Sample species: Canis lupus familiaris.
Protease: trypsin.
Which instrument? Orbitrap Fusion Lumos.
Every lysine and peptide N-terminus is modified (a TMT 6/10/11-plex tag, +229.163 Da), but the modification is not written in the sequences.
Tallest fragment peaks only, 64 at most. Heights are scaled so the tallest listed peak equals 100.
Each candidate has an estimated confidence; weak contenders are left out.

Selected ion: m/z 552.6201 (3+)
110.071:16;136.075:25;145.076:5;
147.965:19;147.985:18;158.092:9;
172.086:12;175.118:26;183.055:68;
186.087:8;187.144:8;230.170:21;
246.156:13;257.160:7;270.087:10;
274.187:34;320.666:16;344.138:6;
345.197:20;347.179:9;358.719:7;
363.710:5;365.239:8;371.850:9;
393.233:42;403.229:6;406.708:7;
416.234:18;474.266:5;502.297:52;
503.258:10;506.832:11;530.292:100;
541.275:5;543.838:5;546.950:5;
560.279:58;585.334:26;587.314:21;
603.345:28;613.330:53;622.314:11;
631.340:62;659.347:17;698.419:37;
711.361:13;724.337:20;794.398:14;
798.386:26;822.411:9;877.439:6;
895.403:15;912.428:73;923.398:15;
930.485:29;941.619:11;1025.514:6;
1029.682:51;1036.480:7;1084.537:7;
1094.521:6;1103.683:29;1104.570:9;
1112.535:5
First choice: YHTINGH[+15.9949]NAEVR 75%
Measured neutral mass: 1654.838 Da
Annotation:
m/z 175.118: y1+
m/z 274.187: y2+
m/z 403.229: y3+
m/z 474.266: y4+
m/z 798.386: y7+
m/z 912.428: y8+
m/z 1025.514: y9+
m/z 393.233: b1+
m/z 530.292: b2+
m/z 631.340: b3+
m/z 158.092: y1-NH3+
m/z 257.160: y2-NH3+
m/z 724.337: y6-NH3+
m/z 895.403: y8-NH3+
m/z 613.330: b3-H2O+
m/z 363.710: b4-H2O++
m/z 365.239: a1+
m/z 502.297: a2+
m/z 603.345: a3+
m/z 546.950: parent-NH3+++
m/z 186.087: int(NA)
m/z 110.071: imm(H)
m/z 136.075: imm(Y)
m/z 230.170: cleaved tag